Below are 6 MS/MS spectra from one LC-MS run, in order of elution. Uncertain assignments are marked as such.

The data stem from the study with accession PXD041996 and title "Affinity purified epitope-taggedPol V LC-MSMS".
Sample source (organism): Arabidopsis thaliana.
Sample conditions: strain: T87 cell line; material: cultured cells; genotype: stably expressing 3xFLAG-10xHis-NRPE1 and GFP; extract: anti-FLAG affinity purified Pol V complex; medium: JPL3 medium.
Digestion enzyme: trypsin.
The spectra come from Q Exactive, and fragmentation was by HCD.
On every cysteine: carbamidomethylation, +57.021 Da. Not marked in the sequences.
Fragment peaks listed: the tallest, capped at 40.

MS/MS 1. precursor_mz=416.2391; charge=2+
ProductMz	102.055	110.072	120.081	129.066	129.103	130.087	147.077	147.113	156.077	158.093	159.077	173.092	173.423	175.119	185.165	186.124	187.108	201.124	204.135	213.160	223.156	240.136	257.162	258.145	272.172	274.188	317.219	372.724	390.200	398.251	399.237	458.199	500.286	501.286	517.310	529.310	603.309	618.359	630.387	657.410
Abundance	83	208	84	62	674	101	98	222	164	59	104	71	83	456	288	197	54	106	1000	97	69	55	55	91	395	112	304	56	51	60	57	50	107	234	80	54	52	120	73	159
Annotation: {"y1 +K": 147.113, "y6": 657.410, "y7++ +S": 372.724, "b5": 501.286, "y1-H2O": 129.103, "y1-NH3": 130.087, "a2": 147.077}
Possible sequences:
- SSGLRPSK (prob. 0.80)

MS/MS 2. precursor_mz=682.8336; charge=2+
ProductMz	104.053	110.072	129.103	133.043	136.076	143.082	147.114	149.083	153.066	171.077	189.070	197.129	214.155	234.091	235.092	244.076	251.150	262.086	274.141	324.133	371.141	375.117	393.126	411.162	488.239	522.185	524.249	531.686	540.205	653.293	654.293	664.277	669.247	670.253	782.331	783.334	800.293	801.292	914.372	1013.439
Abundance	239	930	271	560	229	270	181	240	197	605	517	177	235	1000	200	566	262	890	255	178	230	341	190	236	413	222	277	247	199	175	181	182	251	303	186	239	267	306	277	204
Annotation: {"y1 +K": 147.114, "y4 +PDE": 488.239, "y1-H2O": 129.103, "a2": 214.155, "C(cam) immonium": 133.043, "Y immonium": 136.076}
Possible sequences:
- QIICQAYPDEK (prob. 0.30)
- VCLPLEEDSFR (prob. 0.25)

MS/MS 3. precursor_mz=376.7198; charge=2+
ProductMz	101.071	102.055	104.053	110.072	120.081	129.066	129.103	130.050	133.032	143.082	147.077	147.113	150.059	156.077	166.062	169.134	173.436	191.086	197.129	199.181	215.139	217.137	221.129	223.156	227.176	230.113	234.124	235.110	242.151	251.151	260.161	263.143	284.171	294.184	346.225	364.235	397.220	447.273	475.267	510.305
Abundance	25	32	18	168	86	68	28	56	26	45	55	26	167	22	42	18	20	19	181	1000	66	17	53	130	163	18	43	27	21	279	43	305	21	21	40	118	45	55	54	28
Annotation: none
Possible sequences: unassigned

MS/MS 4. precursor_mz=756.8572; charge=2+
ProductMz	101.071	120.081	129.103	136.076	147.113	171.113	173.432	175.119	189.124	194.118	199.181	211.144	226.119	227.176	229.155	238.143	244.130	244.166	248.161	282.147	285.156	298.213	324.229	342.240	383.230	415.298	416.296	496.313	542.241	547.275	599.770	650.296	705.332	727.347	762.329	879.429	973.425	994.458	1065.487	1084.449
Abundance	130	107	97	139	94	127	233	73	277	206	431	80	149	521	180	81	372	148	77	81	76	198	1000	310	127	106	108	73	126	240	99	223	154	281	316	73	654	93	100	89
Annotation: {"y1 +K": 147.113, "y5": 547.275, "y8 +GQF": 879.429, "y9 +N(deam)": 994.458, "y10 +A": 1065.487, "b2 +IG": 171.113, "b3 +N": 285.156, "y1-H2O": 129.103, "Q immonium": 101.071, "F immonium": 120.081, "Y immonium": 136.076}
Possible sequences:
- IGNYAN(deam)GQFPTDSK (prob. 0.60)

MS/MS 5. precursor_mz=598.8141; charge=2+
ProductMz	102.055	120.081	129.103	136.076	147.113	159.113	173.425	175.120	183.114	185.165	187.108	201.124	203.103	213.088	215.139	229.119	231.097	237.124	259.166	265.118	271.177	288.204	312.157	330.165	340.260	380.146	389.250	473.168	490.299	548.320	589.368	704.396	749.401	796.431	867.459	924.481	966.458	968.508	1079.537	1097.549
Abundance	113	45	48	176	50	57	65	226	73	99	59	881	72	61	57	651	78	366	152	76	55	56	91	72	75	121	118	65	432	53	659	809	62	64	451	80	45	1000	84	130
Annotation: {"y1 +R": 175.120, "y2 +I": 288.204, "y3 +T": 389.250, "y4 +T": 490.299, "y5 +V": 589.368, "y6 +D": 704.396, "y7 +Y": 867.459, "y8 +T": 968.508, "y9 +E": 1097.549, "b2 +VE": 229.119, "b3 +T": 330.165, "y2-NH3": 271.177, "y9-H2O": 1079.537, "b3-H2O": 312.157, "a2": 201.124, "internal TT": 203.103, "internal ET-H2O": 213.088, "internal TI": 215.139, "internal ET": 231.097, "internal TY-CO": 237.124, "internal TY": 265.118, "internal TYD": 380.146, "E immonium": 102.055, "Y immonium": 136.076}
Possible sequences:
- VETYDVTTIR (prob. 0.99)

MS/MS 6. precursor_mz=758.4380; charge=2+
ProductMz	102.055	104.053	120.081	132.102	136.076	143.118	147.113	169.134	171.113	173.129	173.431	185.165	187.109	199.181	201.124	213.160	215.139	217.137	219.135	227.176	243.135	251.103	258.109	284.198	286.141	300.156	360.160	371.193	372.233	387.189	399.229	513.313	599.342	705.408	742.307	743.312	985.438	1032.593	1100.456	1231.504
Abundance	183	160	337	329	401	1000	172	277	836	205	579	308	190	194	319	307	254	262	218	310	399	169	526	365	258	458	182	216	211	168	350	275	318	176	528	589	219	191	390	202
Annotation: {"y1 +K": 147.113, "y7": 705.408, "y10 +DLV": 1032.593, "b3 +ADA": 258.109, "b4 +I": 371.193}
Possible sequences:
- ADAILDLVSSGITLK (prob. 0.70)